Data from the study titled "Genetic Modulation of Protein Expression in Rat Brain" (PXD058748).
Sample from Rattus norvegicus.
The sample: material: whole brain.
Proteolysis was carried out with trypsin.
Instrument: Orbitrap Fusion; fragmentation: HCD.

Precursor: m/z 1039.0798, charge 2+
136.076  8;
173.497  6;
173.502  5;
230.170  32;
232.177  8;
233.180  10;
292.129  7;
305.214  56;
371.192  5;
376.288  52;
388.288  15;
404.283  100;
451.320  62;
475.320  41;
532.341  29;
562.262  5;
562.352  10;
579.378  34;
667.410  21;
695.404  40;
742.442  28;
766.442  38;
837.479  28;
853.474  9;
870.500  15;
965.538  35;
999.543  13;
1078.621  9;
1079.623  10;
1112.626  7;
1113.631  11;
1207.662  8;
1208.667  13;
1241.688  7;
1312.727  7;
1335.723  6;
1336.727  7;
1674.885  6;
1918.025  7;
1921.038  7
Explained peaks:
| m/z | ion |
|---|---|
| 451.320 | y1+ +K(tmtpro) |
| 579.378 | y2+ +Q |
| 742.442 | y3+ +Y |
| 870.500 | y4+ +Q |
| 999.543 | y5+ +E |
| 1112.626 | y6+ +L |
| 404.283 | b1+ +(tmtpro)-V |
| 475.320 | b2+ +A |
| 532.341 | b3+ +G |
| 695.404 | b4+ +Y |
| 766.442 | b5+ +A |
| 837.479 | b6+ +A |
| 965.538 | b7+ +Q |
| 1078.621 | b8+ +L |
| 1207.662 | b9+ +E |
| 1335.723 | b10+ +Q |
| 562.352 | y2-NH3+ |
| 853.474 | y4-NH3+ |
| 376.288 | a1+ |
| 667.410 | a4+ |
| 292.129 | internal QY |
| 371.192 | internal QLE |
| 136.076 | imm(Y) |
| 305.214 | cleaved tag |
| 1079.623 | b8+ isotope |
| 1336.727 | b10+ isotope |
Sequence: (tmtpro)-VAGYAAQLEQYQK(tmtpro) (very high)
Modified residues: a TMTpro tag on the N-terminus and a TMTpro tag on K13
Elemental formula: C82[13C]14H151N19[15N]4O27
Mass error: -2.4 ppm
Bonds covered: 12 of 12
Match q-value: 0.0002
Taxon: Rattus norvegicus